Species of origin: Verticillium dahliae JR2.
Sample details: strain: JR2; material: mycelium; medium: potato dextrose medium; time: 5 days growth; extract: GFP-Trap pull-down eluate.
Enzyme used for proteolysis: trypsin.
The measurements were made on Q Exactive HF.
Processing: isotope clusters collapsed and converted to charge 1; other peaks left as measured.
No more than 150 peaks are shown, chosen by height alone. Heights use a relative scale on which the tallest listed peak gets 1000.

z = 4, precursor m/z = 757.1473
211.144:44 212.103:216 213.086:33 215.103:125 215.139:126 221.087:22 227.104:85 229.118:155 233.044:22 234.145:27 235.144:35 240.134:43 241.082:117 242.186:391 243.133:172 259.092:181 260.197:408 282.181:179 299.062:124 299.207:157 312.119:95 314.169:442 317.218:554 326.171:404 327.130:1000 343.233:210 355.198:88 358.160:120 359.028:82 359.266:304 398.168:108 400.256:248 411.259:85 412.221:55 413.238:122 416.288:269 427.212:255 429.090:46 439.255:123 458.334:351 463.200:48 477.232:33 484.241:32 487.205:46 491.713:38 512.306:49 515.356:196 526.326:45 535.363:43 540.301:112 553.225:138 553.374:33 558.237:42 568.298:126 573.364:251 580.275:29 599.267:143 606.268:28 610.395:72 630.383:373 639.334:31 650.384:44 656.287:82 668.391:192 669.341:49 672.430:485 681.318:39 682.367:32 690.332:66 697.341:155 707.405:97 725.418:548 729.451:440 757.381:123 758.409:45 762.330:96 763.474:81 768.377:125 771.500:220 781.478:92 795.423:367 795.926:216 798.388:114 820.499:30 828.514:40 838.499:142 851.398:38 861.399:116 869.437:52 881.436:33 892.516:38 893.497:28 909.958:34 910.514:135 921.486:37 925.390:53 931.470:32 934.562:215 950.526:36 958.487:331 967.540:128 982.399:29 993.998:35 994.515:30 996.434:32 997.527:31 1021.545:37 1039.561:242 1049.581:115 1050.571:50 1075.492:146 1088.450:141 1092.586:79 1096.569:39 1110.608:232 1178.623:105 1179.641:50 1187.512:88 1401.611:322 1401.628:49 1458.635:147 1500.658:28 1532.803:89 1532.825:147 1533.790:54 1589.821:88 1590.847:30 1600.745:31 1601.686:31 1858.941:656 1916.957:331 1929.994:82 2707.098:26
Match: LKTPIDLEEAPNDPEK(+57.02)EDYVVDVVLK (50%) or LKTPIDLEEAPNDPE(+57.02)KEDYVVDVVLK (20%)
Precursor neutral mass: 3024.560 Da
Ion assignments (first sequence):
b2 242.186
y2 260.197
internal VVD 314.169
internal PID 326.171
internal PND 327.130
b3 343.233
internal DLE 358.160
y3 359.266
internal APND 398.168
internal PEK(+57.02) 412.221
internal VVDV 413.238
internal PIDL 439.255
y4 458.334
internal DYVV 477.232
internal DLEE 487.205
b5-H2O 535.363
internal PNDPE 553.225
b5 553.374
internal PIDLE 568.298
y5 573.364
y16 3+ 639.334
b6-H2O 650.384
internal PEK(+57.02)ED 656.287
b6 668.391
y6 672.430
y11 2+ 682.367
internal PIDLEE 697.341
b7-H2O 763.474
y7 771.500
b7 781.478
y13 2+ 795.423
y13 2+ isotope 795.926
b8-H2O 892.516
b8-NH3 893.497
y15 2+ 909.958
b8 910.514
y8 934.562
y16 2+ 958.487
y17 2+ 993.998
b9-H2O 1021.545
b9 1039.561
y9 1049.581
b10-H2O 1092.586
b10 1110.608
y10 1178.623
y13 1589.821